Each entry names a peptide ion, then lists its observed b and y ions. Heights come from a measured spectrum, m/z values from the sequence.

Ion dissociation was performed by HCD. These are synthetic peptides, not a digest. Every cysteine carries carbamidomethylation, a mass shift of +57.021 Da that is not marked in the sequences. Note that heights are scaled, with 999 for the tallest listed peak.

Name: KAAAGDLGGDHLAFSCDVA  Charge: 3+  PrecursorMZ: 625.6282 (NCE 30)
843.88 / 999 = b17^2+
589.30 / 480 = b13^2+
662.84 / 360 = b14^2+
706.35 / 160 = b15^2+
553.78 / 120 = b12^2+
497.24 / 100 = b11^2+
189.12 / 60 = y2
514.26 / 60 = b6
786.37 / 60 = b16^2+
1106.56 / 40 = b12
342.21 / 30 = b4
627.35 / 30 = b7
856.42 / 30 = b10
893.41 / 30 = b18^2+
1177.60 / 30 = b13
200.14 / 20 = b2
993.47 / 20 = b11
271.18 / 10 = b3

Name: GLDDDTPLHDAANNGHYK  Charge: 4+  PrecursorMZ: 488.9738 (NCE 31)
668.82 / 999 = y12^2+
563.75 / 689 = y10^2+
171.11 / 470 = b2
719.35 / 420 = y13^2+
776.86 / 350 = y14^2+
989.44 / 300 = y9
732.34 / 200 = y6
310.18 / 190 = y2
803.38 / 170 = y7
874.42 / 170 = y8
618.30 / 160 = y5
620.30 / 160 = y11^2+
1126.50 / 150 = y10
504.26 / 120 = y4
286.14 / 90 = b3
446.22 / 80 = y12^3+
147.11 / 70 = y1
447.24 / 70 = y3
834.37 / 70 = y15^2+
1239.59 / 40 = y11
366.67 / 30 = y6^2+
495.23 / 30 = y9^2+
594.93 / 30 = y16^3+
309.65 / 20 = y5^2+
376.17 / 20 = y10^3+
402.19 / 20 = y7^2+
437.71 / 20 = y8^2+
479.90 / 20 = y13^3+
252.63 / 10 = y4^2+

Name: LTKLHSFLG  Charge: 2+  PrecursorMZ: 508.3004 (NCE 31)
414.24 / 999 = b7^2+
189.12 / 819 = y2
827.48 / 749 = b7
470.78 / 639 = b8^2+
801.46 / 599 = y7
215.14 / 549 = b2
902.51 / 509 = y8
451.76 / 470 = y8^2+
560.28 / 300 = y5
593.38 / 270 = b5
340.71 / 200 = b6^2+
401.23 / 190 = y7^2+
680.41 / 190 = b6
673.37 / 160 = y6
456.32 / 120 = b4
343.23 / 80 = b3
336.19 / 60 = y3
423.22 / 50 = y4
297.19 / 40 = b5^2+

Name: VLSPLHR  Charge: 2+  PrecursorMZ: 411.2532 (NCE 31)
609.35 / 999 = y5
522.31 / 490 = y4
261.66 / 290 = y4^2+
213.16 / 250 = b2
305.18 / 190 = y5^2+
722.43 / 190 = y6
175.12 / 150 = y1
312.18 / 110 = y2
425.26 / 90 = y3
300.19 / 40 = b3
361.72 / 20 = y6^2+

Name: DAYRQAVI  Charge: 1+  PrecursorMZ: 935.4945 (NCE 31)
820.47 / 999 = y7
506.24 / 310 = b4
804.40 / 210 = b7
705.33 / 110 = b6
350.13 / 80 = b3
634.29 / 80 = b5
749.43 / 60 = y6
586.37 / 40 = y5
187.07 / 30 = b2

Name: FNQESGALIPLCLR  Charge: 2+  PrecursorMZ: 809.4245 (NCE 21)
658.37 / 999 = y5
960.48 / 320 = b9
771.45 / 200 = y6
1099.63 / 140 = y10
884.54 / 130 = y7
847.39 / 110 = b8
1012.60 / 100 = y9
678.87 / 80 = y12^2+
519.22 / 70 = b4
1228.67 / 70 = y11
390.18 / 50 = b3
955.58 / 40 = y8
175.12 / 30 = y1
606.25 / 30 = b5
734.31 / 30 = b7
262.12 / 20 = b2
288.20 / 20 = y2
448.23 / 20 = y3
561.32 / 10 = y4
1356.73 / 10 = y12

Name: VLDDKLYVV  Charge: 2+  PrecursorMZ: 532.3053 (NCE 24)
851.45 / 999 = y7
847.46 / 629 = b7
213.16 / 529 = b2
946.52 / 460 = b8
118.09 / 320 = y1
217.15 / 200 = y2
964.53 / 200 = y8
473.77 / 150 = b8^2+
736.42 / 110 = y6
424.23 / 90 = b7^2+
684.39 / 80 = b6
328.19 / 50 = b3
482.77 / 50 = y8^2+
571.31 / 40 = b5
621.40 / 30 = y5
380.22 / 20 = y3
443.21 / 20 = b4

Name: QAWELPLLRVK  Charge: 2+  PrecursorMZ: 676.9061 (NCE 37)
725.50 / 999 = y6
838.59 / 290 = y7
967.63 / 230 = y8
1153.71 / 220 = y9
200.10 / 150 = b2
386.18 / 110 = b3
402.28 / 60 = y3
363.26 / 50 = y6^2+
515.22 / 50 = b4
515.37 / 50 = y4
628.45 / 50 = y5
1224.75 / 40 = y10
603.85 / 20 = b10^2+
147.11 / 10 = y1
246.18 / 10 = y2
419.80 / 10 = y7^2+

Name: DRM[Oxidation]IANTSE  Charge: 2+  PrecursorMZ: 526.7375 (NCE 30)
235.09 / 999 = y2
717.33 / 779 = b6
148.06 / 769 = y1
603.29 / 569 = b5
818.38 / 569 = b7
409.69 / 400 = b7^2+
532.25 / 400 = b4
905.41 / 350 = b8
336.14 / 160 = y3
302.15 / 150 = b5^2+

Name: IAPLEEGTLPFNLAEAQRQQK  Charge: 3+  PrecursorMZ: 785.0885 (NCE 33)
715.38 / 999 = y12^2+
980.00 / 509 = y17^2+
850.96 / 370 = y15^2+
958.51 / 370 = y8
1429.75 / 360 = y12
915.48 / 340 = y16^2+
887.47 / 260 = y7
758.43 / 250 = y6
771.92 / 200 = y13^2+
1036.54 / 170 = y18^2+
185.13 / 120 = b2
1071.59 / 120 = y9
1185.63 / 120 = y10
282.18 / 110 = b3
559.33 / 90 = y4
687.39 / 90 = y5
822.45 / 90 = y14^2+
1085.07 / 80 = y19^2+
593.32 / 70 = y10^2+
147.11 / 50 = y1
1332.70 / 50 = y11
479.76 / 40 = y8^2+
275.17 / 30 = y2
379.72 / 30 = y6^2+
666.85 / 30 = y11^2+
811.42 / 30 = b8
1168.62 / 30 = b11
395.27 / 20 = b4
524.31 / 20 = b5
536.30 / 20 = y9^2+
653.35 / 10 = b6

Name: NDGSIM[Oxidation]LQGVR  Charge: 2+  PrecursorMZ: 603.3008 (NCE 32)
719.39 / 999 = y6
230.08 / 809 = b2
572.35 / 769 = y5
331.21 / 649 = y3
459.27 / 500 = y4
976.52 / 480 = y9
832.47 / 450 = y7
175.12 / 360 = y1
374.13 / 230 = b4
919.50 / 230 = y8
287.10 / 190 = b3
416.74 / 110 = y7^2+
274.19 / 70 = y2
1091.55 / 70 = y10
360.20 / 60 = y6^2+
487.21 / 20 = b5
546.28 / 20 = y10^2+
634.25 / 20 = b6

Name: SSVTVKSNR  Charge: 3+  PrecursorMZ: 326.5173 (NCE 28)
504.29 / 999 = y4
352.71 / 769 = y6^2+
376.19 / 569 = y3
704.40 / 500 = y6
603.36 / 460 = y5
402.24 / 380 = y7^2+
445.76 / 370 = y8^2+
175.12 / 250 = y1
302.18 / 190 = y5^2+
175.07 / 160 = b2
252.65 / 140 = y4^2+
375.19 / 10 = b4

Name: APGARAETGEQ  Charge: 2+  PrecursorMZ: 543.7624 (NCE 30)
940.45 / 999 = b10
147.08 / 939 = y1
508.24 / 599 = y10^2+
918.43 / 350 = y9
811.41 / 230 = b9
470.73 / 210 = b10^2+
653.34 / 180 = b7
754.38 / 170 = b8
169.10 / 130 = b2
434.19 / 60 = y4
276.12 / 50 = y2
333.14 / 50 = y3
790.37 / 50 = y7
1015.48 / 50 = y10
226.12 / 40 = b3
453.26 / 40 = b5
524.29 / 40 = b6
861.41 / 30 = y8
406.21 / 20 = b9^2+

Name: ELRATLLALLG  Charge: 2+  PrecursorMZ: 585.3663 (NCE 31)
868.53 / 999 = b8
981.61 / 919 = b9
189.12 / 390 = y2
434.77 / 310 = b8^2+
797.49 / 180 = b7
399.25 / 130 = b7^2+
684.40 / 80 = b6
302.21 / 40 = y3
491.31 / 40 = b9^2+
470.27 / 10 = b4
571.32 / 10 = b5